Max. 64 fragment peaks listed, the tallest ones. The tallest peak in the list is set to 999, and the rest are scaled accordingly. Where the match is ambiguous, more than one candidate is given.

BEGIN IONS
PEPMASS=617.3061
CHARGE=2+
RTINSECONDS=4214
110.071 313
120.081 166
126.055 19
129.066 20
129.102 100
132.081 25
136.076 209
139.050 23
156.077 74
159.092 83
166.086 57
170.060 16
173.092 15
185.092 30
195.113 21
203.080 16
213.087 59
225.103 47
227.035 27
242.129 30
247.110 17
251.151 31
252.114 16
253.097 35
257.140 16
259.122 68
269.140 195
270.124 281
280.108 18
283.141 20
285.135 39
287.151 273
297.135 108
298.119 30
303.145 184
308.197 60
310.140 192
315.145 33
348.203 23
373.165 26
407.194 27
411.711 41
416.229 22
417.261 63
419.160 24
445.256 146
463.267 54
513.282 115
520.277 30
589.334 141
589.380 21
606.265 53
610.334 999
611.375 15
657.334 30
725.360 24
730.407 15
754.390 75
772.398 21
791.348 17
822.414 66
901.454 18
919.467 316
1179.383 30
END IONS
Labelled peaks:
110.071 imm. H
120.081 imm. F
159.092 imm. W
166.086 y1
185.092 internal-PD-CO
195.113 internal-PP
213.087 internal-PD
251.151 internal-LH
285.135 y2-H2O
287.151 a2
297.135 b2-H2O
298.119 b2-NH3
303.145 y2
308.197 internal-PPL
310.140 internal-PPD
315.145 b2
348.203 internal-PLH
407.194 internal-PPDP
411.711 y7^2
416.229 y3
445.256 internal-PPLH
513.282 y4
520.277 internal-PDPPL
606.265 b5-H2O
610.334 y5
657.334 internal-PDPPLH
725.360 y6
822.414 y7
901.454 y8-H2O
919.467 y8
Rank 1: QWPPDPPLHF
Probability: 99%
Calculated monoisotopic mass: 1232.5978 Da | Mass error: -0.2 ppm | Matched intensity: 67% | Bond coverage: 8 of 9 | Source protein: Endothelial PAS domain-containing protein 1 (EPAS1, Q99814) | Neutral mass: 1232.598 Da | Order taken from the database: Q1-W2

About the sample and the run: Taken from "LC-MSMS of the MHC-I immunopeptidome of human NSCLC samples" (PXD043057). Organism: Homo sapiens. The sample: material: lung tumor tissue; clinical group: non-small cell lung carcinoma; extract: MHC class I immunoprecipitation (W6/32), eluted peptides. The peptides went into the measurement without being digested by a protease. Mass spectrometer: orbitrap.